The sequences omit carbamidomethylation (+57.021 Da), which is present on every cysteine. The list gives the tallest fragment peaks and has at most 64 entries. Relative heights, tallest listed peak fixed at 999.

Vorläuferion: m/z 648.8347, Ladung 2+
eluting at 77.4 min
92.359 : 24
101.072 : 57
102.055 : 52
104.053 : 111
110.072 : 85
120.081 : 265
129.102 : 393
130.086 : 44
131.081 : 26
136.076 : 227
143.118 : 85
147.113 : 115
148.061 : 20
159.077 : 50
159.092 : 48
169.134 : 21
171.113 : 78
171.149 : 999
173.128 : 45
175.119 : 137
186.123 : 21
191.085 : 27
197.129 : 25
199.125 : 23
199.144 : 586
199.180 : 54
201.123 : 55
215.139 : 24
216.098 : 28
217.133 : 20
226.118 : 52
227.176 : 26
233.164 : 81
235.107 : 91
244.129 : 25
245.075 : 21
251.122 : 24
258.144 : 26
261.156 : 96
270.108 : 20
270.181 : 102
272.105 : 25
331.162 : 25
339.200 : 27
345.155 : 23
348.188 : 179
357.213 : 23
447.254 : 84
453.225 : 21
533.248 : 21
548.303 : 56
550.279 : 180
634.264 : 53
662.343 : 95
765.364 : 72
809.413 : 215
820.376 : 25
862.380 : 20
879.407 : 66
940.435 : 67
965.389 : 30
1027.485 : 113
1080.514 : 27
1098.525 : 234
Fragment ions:
m/z 171.149: a2
m/z 199.144: b2
m/z 129.102: y1-18
m/z 120.081: F immonium
m/z 1098.525: y10
m/z 809.413: y7
m/z 348.188: y3
m/z 147.113: y1
m/z 1027.485: y9
m/z 104.053: M immonium
m/z 270.181: b3
m/z 261.156: y2
m/z 662.343: y6
m/z 143.118: int VA-28
m/z 447.254: y4
m/z 171.113: int VA
m/z 548.303: y5
m/z 201.123: int TV
m/z 159.077: int AS
m/z 173.128: int TV-28
m/z 130.086: y1-17
m/z 216.098: int NT
m/z 339.200: b4-18
m/z 1080.514: y10-18
m/z 258.144: int VAS
m/z 131.081: int AS-28
m/z 244.129: y2-17
m/z 331.162: y3-17
m/z 357.213: b4
Peptide call: VVASMFNTVSNK
Estimated confidence: 99%
Modified residues: none; Calculated monoisotopic mass: 1295.6544 Da; Error: +0.4 ppm; Intensity explained: 70%; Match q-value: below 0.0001; Neutral mass: 1295.655 Da; Stretches of unproven order: none

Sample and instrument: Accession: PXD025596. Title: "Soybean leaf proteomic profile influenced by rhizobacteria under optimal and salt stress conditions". organism=Glycine max. The sample: material: leaf; setting: growth chamber, vermiculite; time: 28 days after planting. Proteins were digested with trypsin. Instrument: Q Exactive HF.